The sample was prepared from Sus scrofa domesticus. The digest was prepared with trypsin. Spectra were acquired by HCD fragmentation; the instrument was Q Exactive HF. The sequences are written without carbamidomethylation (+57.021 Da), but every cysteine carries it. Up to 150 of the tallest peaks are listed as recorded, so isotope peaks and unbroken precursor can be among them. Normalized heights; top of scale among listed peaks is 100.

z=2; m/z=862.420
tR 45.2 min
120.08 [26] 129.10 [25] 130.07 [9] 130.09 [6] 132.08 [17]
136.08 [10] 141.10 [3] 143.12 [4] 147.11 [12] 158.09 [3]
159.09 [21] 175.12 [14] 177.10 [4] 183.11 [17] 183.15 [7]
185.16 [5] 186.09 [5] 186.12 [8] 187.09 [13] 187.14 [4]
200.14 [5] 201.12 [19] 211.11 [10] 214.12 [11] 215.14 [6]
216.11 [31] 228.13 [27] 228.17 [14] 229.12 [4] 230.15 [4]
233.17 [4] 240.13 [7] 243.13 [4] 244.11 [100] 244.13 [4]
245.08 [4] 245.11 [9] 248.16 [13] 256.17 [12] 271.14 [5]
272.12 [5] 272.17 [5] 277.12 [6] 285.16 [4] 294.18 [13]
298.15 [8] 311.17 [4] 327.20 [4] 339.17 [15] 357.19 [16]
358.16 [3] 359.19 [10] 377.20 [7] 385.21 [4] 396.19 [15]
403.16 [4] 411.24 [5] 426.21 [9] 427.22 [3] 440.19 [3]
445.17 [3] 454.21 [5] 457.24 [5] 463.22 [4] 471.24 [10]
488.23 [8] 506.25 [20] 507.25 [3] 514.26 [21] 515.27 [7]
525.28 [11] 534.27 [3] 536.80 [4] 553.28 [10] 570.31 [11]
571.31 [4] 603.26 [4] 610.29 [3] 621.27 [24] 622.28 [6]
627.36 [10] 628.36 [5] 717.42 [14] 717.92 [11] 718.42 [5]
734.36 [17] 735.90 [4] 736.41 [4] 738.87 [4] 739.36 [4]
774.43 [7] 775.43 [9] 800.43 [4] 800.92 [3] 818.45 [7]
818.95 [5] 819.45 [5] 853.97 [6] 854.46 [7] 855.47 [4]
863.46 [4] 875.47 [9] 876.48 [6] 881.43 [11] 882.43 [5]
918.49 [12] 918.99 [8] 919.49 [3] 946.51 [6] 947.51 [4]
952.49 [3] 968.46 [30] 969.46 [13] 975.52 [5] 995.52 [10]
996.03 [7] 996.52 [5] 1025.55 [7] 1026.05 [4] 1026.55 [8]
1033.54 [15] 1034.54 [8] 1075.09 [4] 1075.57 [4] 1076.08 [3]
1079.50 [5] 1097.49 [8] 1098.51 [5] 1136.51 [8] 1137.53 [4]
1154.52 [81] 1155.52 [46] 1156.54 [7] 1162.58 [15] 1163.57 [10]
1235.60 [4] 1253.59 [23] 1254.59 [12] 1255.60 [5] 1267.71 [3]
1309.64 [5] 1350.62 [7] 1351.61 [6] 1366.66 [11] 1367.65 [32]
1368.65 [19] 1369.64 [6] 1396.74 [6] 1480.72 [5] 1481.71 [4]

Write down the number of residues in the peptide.
Residues: 15.

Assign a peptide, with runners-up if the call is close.
GWLNVGESFLDEETK - fairly confident

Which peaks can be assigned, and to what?
y1	147.11
y2	248.16
y3	377.20
y4	506.25
y5	621.27
y6	734.36
y7	881.43
y8	968.46
y9	1097.49
y10	1154.52
y11	1253.59
y12	1367.65
y13	1480.72
b2	244.11
b3	357.19
b4	471.24
b5	570.31
y1-H2O	129.10
y1-NH3	130.09
y2-H2O	230.15
y3-H2O	359.19
y4-H2O	488.23
y5-H2O	603.26
y9-H2O	1079.50
y10-H2O	1136.51
y12-NH3	1350.62
b4-NH3	454.21
b5-NH3	553.28
a2	216.11
int(NV-CO)	186.12
int(LN-CO)	200.14
int(LD-CO)	201.12
int(NV)	214.12
int(LN)	228.13
int(LD)	229.12
int(DE)	245.08
int(NVG)	271.14
int(LNV)	327.20
int(SFLD)	463.22
F immonium	120.08
W immonium	159.09
b2 iso1	245.11
y4 iso1	507.25
b5 iso1	571.31
y5 iso1	622.28
y7 iso1	882.43
y8 iso1	969.46
y10 iso1	1155.52
y11 iso1	1254.59
y11 iso2	1255.60
y12 iso1	1368.65
y12 iso2	1369.64

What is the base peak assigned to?
Assignment for m/z 244.11: b2, i.e. the first 2 residues (GW), charge 1+.